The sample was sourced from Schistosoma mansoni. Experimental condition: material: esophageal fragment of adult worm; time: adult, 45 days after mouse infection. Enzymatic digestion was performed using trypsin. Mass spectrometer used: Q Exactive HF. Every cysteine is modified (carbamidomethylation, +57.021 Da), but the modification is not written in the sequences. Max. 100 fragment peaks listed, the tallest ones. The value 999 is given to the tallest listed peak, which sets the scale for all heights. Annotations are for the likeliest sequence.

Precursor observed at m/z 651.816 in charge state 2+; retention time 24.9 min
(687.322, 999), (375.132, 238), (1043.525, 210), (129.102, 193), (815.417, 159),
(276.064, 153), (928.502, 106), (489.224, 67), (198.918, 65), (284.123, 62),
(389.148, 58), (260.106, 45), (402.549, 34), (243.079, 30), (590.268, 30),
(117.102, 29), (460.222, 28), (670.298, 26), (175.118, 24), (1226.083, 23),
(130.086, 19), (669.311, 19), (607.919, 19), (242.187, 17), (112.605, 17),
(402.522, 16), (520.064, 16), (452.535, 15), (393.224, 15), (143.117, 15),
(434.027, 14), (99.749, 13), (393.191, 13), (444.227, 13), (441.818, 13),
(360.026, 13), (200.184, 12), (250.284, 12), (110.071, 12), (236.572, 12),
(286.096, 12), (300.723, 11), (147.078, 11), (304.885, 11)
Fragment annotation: 175.118 [y1 +R] | 489.224 [y4 +GPC] | 590.268 [y5 +T] | 687.322 [y6 +P] | 815.417 [y7 +K] | 928.502 [y8 +L] | 1043.525 [y9 +D] | 260.106 [b2 +VC] | 375.132 [b3 +D] | 669.311 [y6-H2O] | 670.298 [y6-NH3] | 242.187 [internal LK] | 276.064 [internal CD] | 389.148 [internal CDL]
First choice: VCDLKPTGPCR, 0.99
Elemental formula: C53H91N17O17S2; Monoisotopic mass: 1301.6220 Da; Explained intensity: 74%; Backbone bonds with an ion: 7 of 10; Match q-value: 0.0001; Observed mass: 1301.617 Da